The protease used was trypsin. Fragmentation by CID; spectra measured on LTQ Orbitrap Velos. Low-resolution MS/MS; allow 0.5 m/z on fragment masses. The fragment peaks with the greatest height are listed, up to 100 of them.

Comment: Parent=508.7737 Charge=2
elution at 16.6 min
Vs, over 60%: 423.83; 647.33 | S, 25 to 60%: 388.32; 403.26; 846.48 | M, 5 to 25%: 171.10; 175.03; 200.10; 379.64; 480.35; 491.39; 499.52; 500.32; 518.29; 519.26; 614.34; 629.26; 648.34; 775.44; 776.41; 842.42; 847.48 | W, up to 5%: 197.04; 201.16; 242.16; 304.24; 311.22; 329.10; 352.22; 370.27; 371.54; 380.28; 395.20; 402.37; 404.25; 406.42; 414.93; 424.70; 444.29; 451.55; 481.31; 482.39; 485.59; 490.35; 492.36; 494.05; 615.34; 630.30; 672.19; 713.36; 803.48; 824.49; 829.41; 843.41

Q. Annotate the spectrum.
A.
175.03,y1 +R
304.24,y2 +E
403.26,y3 +V
518.29,y4 +D
647.33,y5 +E
775.44,y6 +K
388.32,y6^2+
846.48,y7 +A
423.83,y7^2+
480.35,y8^2+ +I
171.10,b2 +GI
242.16,b3 +A
370.27,b4 +K
614.34,b6 +ED
713.36,b7 +V
842.42,b8 +E
629.26,y5-H2O
404.25,y3 isotope
519.26,y4 isotope
615.34,b6 isotope
648.34,y5 isotope
776.41,y6 isotope
843.41,b8 isotope
847.48,y7 isotope

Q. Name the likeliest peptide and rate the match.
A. GIAKEDVER - 0.99

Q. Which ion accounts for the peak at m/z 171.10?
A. m/z 171.10 is b2: the first 2 residues (GI), charge 1+.

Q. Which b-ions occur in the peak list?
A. b2, b3, b4, b6, b7 and b8.